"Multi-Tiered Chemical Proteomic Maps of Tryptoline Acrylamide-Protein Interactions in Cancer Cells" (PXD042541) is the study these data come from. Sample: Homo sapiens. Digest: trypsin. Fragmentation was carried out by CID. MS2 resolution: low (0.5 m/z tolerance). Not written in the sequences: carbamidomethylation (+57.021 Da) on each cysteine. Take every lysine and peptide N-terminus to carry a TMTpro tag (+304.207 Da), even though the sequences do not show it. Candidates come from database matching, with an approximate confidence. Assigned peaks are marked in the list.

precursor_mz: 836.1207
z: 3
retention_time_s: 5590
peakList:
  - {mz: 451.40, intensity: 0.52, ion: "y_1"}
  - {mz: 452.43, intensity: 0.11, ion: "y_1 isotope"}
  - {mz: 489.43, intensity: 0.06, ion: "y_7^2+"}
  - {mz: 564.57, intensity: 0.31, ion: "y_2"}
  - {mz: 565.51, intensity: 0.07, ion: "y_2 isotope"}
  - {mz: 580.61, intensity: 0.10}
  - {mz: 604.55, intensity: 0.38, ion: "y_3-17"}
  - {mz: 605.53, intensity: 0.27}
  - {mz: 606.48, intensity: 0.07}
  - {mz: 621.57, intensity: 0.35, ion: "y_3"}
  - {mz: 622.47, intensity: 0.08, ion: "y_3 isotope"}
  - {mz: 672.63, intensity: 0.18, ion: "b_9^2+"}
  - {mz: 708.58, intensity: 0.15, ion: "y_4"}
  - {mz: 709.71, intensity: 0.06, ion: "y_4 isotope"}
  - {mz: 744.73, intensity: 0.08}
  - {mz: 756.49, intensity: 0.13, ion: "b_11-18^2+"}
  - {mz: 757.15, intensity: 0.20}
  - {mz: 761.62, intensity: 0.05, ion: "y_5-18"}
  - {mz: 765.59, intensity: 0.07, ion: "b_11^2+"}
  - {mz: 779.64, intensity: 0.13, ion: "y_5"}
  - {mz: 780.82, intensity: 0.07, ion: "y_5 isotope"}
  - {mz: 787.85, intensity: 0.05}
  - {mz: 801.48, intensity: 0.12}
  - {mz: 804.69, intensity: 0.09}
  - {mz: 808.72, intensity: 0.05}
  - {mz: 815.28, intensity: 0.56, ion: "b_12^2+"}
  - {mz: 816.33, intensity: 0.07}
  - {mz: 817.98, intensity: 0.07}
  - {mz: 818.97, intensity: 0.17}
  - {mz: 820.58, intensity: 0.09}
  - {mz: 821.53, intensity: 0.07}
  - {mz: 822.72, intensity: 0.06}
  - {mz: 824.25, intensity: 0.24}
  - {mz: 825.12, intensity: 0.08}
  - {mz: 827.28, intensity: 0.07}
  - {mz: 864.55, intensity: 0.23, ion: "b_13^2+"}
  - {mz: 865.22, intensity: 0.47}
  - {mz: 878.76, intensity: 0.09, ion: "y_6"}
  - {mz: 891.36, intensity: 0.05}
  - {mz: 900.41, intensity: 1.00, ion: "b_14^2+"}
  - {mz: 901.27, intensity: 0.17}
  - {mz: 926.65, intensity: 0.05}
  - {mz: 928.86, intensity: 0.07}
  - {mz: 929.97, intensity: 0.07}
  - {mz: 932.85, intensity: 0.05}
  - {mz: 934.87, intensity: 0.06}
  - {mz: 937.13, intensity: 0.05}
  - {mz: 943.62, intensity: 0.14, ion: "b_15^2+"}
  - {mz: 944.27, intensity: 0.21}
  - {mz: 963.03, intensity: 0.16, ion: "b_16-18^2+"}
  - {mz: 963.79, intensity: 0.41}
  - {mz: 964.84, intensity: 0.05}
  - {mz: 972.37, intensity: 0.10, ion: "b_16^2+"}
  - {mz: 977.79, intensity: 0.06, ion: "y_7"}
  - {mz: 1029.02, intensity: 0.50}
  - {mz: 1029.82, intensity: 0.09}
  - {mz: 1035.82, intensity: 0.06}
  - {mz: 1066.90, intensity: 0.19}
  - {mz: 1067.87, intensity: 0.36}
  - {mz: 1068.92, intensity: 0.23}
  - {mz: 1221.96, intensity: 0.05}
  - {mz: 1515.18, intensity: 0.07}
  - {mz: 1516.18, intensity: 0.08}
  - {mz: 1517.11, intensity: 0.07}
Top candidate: AENGFQDNYSVVVASGLK
Chance of being right: 99%
Other candidates: none
Calculated monoisotopic mass: 2505.3360 Da | Error: +1.7 ppm | Matched intensity: 48% | Bonds covered: 8 of 17 | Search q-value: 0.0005 | Protein: Dual E2 ubiquitin-conjugating enzyme/E3 ubiquitin-protein ligase BIRC6 (BIRC6, Q9NR09) | Location: 3904-3921